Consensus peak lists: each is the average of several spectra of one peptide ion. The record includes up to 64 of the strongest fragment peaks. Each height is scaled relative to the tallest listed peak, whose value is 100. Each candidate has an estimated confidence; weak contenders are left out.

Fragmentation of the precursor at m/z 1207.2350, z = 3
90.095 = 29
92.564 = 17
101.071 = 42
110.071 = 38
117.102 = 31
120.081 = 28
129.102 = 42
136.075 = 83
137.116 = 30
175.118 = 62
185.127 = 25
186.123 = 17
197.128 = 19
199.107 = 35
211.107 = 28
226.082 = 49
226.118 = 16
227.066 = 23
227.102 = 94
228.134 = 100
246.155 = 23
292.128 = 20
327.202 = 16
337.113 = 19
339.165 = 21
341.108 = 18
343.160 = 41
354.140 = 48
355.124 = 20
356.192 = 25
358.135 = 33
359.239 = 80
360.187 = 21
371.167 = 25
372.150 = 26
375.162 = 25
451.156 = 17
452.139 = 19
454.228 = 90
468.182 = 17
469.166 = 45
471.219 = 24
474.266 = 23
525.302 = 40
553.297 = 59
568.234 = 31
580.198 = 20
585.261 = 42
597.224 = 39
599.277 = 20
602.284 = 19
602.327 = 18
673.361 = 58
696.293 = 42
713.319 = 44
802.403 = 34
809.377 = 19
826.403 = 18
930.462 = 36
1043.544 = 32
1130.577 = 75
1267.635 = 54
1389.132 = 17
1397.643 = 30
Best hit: VQDQNQIPELNVYQCGTYQMHSLQEAQDIAR (99%)
PTMs: none; Chemical formula: C153H239N45O53S2; Cleavages seen: 17 of 30
Assigned peaks: y1+ (175.118), y2+ (246.155), y3+ (359.239), y4+ (474.266), y5+ (602.327), y6+ (673.361), y7+ (802.403), y8+ (930.462), y9+ (1043.544), y10+ (1130.577), y11+ (1267.635), y24++ (1397.643), b2+ (228.134), b3+ (343.160), b4+ (471.219), b5+ (585.261), b6+ (713.319), b7+ (826.403), y24-NH3++ (1389.132), b2-NH3+ (211.107), b5-NH3+ (568.234), b6-NH3+ (696.293), b7-NH3+ (809.377), int(IA) (185.127), int(PE-CO) (199.107), int(PE) (227.102), int(YQ) (292.128), int(LNV) (327.202), int(NQI) (356.192), int(DQN) (358.135), int(QNQ) (371.167), int(QDQ) (372.150), int(PELN) (454.228), int(PELNV) (553.297), Q immonium (101.071), H immonium (110.071), Y immonium (136.075)

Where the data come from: The sample was prepared from Escherichia coli. Fragmentation method: HCD.